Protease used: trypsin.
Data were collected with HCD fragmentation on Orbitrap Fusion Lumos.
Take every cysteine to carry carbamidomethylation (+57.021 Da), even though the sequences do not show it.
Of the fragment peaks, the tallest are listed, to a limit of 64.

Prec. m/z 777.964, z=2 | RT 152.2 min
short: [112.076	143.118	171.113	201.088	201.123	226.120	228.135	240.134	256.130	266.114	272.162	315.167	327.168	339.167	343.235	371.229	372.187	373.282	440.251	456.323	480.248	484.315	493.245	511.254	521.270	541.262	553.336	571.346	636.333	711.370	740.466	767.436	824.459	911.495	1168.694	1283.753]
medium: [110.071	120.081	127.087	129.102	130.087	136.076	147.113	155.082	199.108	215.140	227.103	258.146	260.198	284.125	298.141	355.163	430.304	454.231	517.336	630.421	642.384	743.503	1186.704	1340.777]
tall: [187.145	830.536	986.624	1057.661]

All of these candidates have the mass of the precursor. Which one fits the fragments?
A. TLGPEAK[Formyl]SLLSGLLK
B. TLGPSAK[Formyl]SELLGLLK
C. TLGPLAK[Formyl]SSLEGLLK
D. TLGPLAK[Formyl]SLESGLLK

Answer: A

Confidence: probable, 90%
Fragment annotation: {"187.145": "a2+", "830.536": "y8+", "1057.661": "y10+", "986.624": "y9+", "517.336": "y5+", "129.102": "y1-H2O+", "155.082": "internal GP", "284.125": "internal GPE", "630.421": "y6+", "127.087": "internal GP-CO", "1340.777": "y13+", "215.140": "b2+", "642.384": "y12++", "227.103": "internal PE", "1186.704": "y11+", "260.198": "y2+", "147.113": "y1+", "298.141": "internal PEA", "430.304": "y4+", "743.503": "y7+", "355.163": "internal GPEA", "199.108": "internal PE-CO", "258.146": "internal LSG", "454.231": "internal PEAK[Formyl]", "130.087": "y1-NH3+", "1283.753": "y12+", "315.167": "internal AK[Formyl]S", "272.162": "b3+", "143.118": "internal LG-CO", "201.088": "internal EA", "373.282": "y3+", "371.229": "internal LLSG", "480.248": "b5-H2O+", "1168.694": "y11-H2O+", "228.135": "internal AK[Formyl]", "240.134": "internal LSG-H2O", "266.114": "internal GPE-H2O", "171.113": "internal LG", "541.262": "internal PEAK[Formyl]S", "201.123": "internal SL"}